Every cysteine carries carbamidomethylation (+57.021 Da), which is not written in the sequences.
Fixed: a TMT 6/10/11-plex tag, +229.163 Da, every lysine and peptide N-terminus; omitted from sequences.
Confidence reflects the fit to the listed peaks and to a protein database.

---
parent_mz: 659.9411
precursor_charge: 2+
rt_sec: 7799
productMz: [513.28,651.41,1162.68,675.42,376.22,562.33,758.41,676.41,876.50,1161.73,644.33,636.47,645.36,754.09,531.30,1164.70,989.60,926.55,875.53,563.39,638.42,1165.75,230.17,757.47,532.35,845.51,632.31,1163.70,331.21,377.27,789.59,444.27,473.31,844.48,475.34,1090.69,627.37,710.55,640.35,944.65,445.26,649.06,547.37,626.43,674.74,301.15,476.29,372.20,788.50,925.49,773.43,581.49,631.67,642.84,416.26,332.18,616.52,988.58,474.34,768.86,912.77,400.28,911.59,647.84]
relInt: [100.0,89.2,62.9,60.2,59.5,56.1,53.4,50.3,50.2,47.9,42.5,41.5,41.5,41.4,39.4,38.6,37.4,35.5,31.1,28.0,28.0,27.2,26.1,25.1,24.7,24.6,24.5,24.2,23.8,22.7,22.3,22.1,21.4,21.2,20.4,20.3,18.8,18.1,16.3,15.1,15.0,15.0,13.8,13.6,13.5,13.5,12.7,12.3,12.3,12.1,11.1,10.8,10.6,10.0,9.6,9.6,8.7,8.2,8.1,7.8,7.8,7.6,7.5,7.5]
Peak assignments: 331.21 b1 | 376.22 y1 | 416.26 a2 | 444.27 b2 | 475.34 y2 | 513.28 b3-H2O | 531.30 b3 | 562.33 y3 | 563.39 y3 isotope | 626.43 b4-H2O | 644.33 b4 | 675.42 y4 | 757.47 b5 | 788.50 y5 | 844.48 b6 | 875.53 y6 | 925.49 b7-H2O | 988.58 y7
Sequences that fit:
- TLSILSVK: 99%
Molecular formula: C55[13C]8H113N11[15N]2O16; Monoisotopic mass: 1317.8637 Da; Precursor error: +3.0 ppm; Explained intensity: 34%; Backbone bonds with an ion: 7 of 7; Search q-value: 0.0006; Source protein: Flap endonuclease GEN homolog 1 (GEN1, Q17RS7); Location: 697-704; Neutral mass: 1317.868 Da

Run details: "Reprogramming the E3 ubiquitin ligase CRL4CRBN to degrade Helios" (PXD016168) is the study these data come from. The sample is from Homo sapiens. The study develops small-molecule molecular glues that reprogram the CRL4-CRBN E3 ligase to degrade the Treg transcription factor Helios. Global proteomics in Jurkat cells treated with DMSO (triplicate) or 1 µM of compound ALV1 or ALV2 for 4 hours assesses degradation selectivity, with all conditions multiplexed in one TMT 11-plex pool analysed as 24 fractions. Conditions of this sample: run type: fraction series; strain: Jurkat; material: cells; health: T-cell acute lymphoblastic leukemia cell line; time: 4 hours; tmt channels: vehicle (DMSO) x3, ALV1 1 µM, ALV2 1 µM; fraction: 4. Proteins were proteolysed with trypsin. Fragmentation was carried out by CID, with Orbitrap Fusion Lumos as the instrument. Low-resolution MS/MS; allow 0.5 m/z on fragment masses.